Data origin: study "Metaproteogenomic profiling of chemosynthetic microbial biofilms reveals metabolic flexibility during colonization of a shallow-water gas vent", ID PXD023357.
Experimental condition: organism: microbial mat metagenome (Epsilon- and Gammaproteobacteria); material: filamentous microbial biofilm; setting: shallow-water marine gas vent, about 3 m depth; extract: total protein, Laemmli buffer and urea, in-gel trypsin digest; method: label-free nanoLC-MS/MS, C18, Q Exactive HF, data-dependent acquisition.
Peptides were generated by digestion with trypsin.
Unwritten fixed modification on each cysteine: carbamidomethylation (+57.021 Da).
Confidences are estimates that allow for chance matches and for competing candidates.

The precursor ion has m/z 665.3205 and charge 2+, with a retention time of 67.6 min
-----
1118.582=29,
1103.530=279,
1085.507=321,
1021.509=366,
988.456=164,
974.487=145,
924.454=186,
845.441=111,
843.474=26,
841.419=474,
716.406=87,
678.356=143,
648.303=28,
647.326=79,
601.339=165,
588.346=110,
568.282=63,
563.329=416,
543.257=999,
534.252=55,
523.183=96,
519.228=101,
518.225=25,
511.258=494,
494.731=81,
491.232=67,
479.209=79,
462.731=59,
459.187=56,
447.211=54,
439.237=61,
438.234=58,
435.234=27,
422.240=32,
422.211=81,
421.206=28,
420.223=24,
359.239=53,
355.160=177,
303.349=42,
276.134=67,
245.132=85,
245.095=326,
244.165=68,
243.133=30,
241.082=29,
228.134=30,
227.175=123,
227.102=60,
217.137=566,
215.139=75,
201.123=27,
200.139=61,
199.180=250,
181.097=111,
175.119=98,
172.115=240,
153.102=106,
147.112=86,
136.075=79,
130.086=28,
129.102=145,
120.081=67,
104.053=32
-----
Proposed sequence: MIPM[Oxidation]YDYRPK - high, 99%
Modified residues: oxidation on M4 | Mass error: +0.5 ppm | Matched intensity: 60% | Bond coverage: 7 of 9 | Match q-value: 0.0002
Peak labels: 104.05 = immonium M; 129.10 = y1-H2O; 130.09 = y1-NH3; 136.08 = immonium Y; 147.11 = y1; 217.14 = a2; 244.17 = y2; 245.10 = int(PM[Oxidation]); 245.13 = b2; 462.73 = y7-CH4SO 2+; 494.73 = y7 2+; 511.26 = y8-CH4SO 2+; 523.18 = int(PM[Oxidation]YD); 534.25 = y8-H2O 2+; 543.26 = y8 2+; 563.33 = y4; 678.36 = y5; 841.42 = y6; 924.45 = y7-CH4SO; 988.46 = y7; 1021.51 = y8-CH4SO; 1085.51 = y8